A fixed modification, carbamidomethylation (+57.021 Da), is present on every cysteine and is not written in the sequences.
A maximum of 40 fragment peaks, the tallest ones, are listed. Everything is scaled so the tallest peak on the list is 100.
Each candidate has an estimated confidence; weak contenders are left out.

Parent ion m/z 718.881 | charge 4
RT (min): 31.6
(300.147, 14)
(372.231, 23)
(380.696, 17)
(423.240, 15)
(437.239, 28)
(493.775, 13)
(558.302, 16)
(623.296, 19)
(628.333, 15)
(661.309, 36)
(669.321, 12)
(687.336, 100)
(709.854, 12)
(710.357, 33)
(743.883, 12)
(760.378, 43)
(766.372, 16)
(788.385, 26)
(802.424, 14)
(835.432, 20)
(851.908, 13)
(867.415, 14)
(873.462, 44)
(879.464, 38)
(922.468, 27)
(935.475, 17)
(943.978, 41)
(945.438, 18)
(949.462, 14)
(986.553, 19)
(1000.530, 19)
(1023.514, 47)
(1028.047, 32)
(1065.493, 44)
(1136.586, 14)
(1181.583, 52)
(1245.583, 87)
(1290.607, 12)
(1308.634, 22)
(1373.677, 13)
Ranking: {"ALSDHHVLLEGTLLKPNM(ox)VTPGSDSPK": "90%"}
PTMs: oxidation on M18; Molecular formula: C125H206N34O41S; Theoretical neutral mass: 2871.4800 Da; Cleavages seen: 10 of 26; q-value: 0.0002
Ion assignments: 687.336 -> y7 | 788.385 -> y8 | 1245.583 -> y12 | 623.296 -> y12^2 | 1373.677 -> y13 | 743.883 -> y14^2 | 879.464 -> y17^2 | 943.978 -> y18^2 | 1000.530 -> y19^2 | 661.309 -> b6 | 760.378 -> b7 | 380.696 -> b7^2 | 873.462 -> b8 | 437.239 -> b8^2 | 986.553 -> b9 | 493.775 -> b9^2 | 558.302 -> b10^2 | 669.321 -> y7-18 | 1181.583 -> y12-64 | 935.475 -> y18-17^2 | 628.333 -> b12-18^2

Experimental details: In terms of species, the sample is from Arabidopsis thaliana. The sample: strain: Col-0; time: 2.5 weeks growth; medium: soil, 16 hour photoperiod. Proteins were digested with trypsin. The spectra were recorded on Q Exactive.